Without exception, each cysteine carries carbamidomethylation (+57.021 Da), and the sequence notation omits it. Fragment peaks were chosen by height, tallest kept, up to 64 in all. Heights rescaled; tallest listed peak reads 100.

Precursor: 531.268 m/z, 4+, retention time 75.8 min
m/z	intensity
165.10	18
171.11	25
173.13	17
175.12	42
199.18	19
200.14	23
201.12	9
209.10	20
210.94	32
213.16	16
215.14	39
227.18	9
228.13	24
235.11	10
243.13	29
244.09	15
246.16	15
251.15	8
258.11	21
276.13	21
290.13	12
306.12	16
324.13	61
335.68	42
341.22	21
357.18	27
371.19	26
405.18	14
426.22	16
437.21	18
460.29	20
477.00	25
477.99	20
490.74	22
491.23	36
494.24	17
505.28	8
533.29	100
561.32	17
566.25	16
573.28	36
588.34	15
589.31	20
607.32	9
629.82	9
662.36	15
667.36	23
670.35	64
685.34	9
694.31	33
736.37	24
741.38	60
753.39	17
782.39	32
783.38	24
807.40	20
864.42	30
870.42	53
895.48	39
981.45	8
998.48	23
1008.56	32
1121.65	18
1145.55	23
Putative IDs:
- GLDAHLEQIFQEAHGMVAR [99%]
Calculated mass: 2121.0426 Da
Matched intensity: 59%
Organism: Homo sapiens
Observed mass: 2121.043 Da
Interpreted peaks:
| m/z | ion |
|---|---|
| 171.11 | b2 |
| 175.12 | y1 |
| 209.10 | int AH |
| 215.14 | int LE-CO |
| 243.13 | int LE |
| 246.16 | y2 |
| 251.15 | int HL |
| 258.11 | int EQ |
| 276.13 | int FQ |
| 324.13 | int DAH |
| 335.68 | y6++ |
| 357.18 | b4 |
| 371.19 | y7++ |
| 405.18 | int FQE |
| 437.21 | int LDAH |
| 490.74 | y9-H2O++ |
| 491.23 | y9-NH3++ |
| 494.24 | b5 |
| 533.29 | y5 |
| 573.28 | y10++ |
| 607.32 | b6 |
| 629.82 | y11++ |
| 670.35 | y6 |
| 685.34 | y12-NH3++ |
| 736.37 | b7 |
| 741.38 | y7 |
| 864.42 | b8 |
| 870.42 | y8 |
| 981.45 | y9-NH3 |
| 998.48 | y9 |
| 1145.55 | y10 |

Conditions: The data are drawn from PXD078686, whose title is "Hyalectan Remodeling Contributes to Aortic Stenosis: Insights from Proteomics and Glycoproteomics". Sample organism: Homo sapiens. Conditions of this sample: material: aortic valve leaflet; extract: 4 M guanidine hydrochloride extract (core matrisome), deglycosylated. Enzymatic digestion was performed using trypsin. Fragmentation: HCD; instrument: Q Exactive HF.